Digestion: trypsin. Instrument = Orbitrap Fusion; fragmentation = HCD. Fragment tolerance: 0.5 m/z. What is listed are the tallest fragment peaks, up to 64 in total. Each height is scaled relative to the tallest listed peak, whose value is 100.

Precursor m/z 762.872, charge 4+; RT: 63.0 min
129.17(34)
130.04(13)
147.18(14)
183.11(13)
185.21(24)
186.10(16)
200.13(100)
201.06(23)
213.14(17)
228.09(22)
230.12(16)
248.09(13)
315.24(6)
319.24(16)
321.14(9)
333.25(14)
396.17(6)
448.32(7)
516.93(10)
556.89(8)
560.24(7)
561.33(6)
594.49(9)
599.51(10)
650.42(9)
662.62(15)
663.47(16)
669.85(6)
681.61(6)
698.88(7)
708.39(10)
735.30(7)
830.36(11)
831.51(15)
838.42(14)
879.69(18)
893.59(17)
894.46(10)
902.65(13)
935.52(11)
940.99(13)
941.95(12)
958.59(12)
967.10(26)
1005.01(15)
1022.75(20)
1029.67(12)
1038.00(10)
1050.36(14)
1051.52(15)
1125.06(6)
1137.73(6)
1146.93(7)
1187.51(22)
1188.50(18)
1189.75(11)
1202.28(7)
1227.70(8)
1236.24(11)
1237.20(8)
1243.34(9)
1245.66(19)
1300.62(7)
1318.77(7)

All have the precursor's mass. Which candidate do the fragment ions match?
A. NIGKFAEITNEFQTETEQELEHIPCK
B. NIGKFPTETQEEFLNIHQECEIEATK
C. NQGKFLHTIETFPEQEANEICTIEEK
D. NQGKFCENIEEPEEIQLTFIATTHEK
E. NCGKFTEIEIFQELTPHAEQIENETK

It is B, NIGKFPTETQEEFLNIHQECEIEATK. How many b and y ions does each candidate match? 10 for A, 20 for B, 5 for C, 6 for D and 8 for E.

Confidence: confident, 99%
Explained peaks: y1-H2O = 129.17 | y1 = 147.18 | a2 = 200.13 | b2 = 228.09 | y2-H2O = 230.12 | y2 = 248.09 | y3 = 319.24 | b4-NH3 = 396.17 | y4 = 448.32 | b5 = 560.24 | y10^2 = 594.49 | b21^3 or y21^3 = 830.36 | y22^3 = 879.69 | y15-H2O^2 = 893.59 | y15^2 = 902.65 | y16^2 = 967.10 | y9 = 1050.36 | y10 = 1187.51 | y10 isotope = 1188.50 | b11-H2O = 1227.70 | b11 = 1245.66 | y11 = 1300.62 | y22^2 = 1318.77